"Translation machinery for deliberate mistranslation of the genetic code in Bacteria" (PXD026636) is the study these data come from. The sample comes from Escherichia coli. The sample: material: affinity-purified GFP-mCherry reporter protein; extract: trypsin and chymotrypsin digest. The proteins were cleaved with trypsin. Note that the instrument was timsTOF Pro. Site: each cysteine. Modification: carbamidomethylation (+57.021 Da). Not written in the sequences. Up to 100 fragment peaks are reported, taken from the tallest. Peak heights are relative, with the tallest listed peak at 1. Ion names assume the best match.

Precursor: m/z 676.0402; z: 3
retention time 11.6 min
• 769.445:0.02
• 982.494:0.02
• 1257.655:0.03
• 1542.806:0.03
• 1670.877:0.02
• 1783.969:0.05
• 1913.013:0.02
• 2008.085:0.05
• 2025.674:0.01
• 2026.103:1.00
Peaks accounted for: y9 (982.494) | y11 +FK (1257.655) | y15 (1670.877) | y16 +L (1783.969) | y17 +E (1913.013) | b7 (769.445) | parent (2026.103)
Peptide call: IELKGIDFKEDGNILGHK, 90%
PTMs: none; Chemical formula: C91H148N24O28; Error: +4.6 ppm; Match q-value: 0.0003; Organism: Aequorea victoria; Precursor neutral mass: 2025.099 Da